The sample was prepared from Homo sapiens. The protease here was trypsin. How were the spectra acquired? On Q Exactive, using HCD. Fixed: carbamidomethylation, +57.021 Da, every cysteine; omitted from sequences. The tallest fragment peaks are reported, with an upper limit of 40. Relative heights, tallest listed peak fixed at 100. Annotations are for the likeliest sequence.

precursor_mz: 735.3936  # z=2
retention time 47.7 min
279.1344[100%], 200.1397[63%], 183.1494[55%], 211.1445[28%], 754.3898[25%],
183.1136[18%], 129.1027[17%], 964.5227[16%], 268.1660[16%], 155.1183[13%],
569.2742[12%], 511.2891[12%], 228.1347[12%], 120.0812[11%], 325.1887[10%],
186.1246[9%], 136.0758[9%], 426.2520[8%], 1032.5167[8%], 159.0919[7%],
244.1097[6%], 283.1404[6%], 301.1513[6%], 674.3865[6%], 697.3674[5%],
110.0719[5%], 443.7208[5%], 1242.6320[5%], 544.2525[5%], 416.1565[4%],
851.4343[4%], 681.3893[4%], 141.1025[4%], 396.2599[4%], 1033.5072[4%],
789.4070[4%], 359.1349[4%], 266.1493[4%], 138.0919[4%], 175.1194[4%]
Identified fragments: 175.12 -> y1, 200.14 -> a2, 228.13 -> b2, 325.19 -> b3, 1032.52 -> y8, 1242.63 -> y10
Likeliest peptide: NLPLIRCQENGR 90%
PTMs: only the fixed ones
Explained intensity: 19%
Backbone bonds with an ion: 4 of 11
Source protein: Brevican core protein (BCAN, Q96GW7)
Taxon: Homo sapiens
Residues whose order the peaks leave open: N1-L2, I5-G11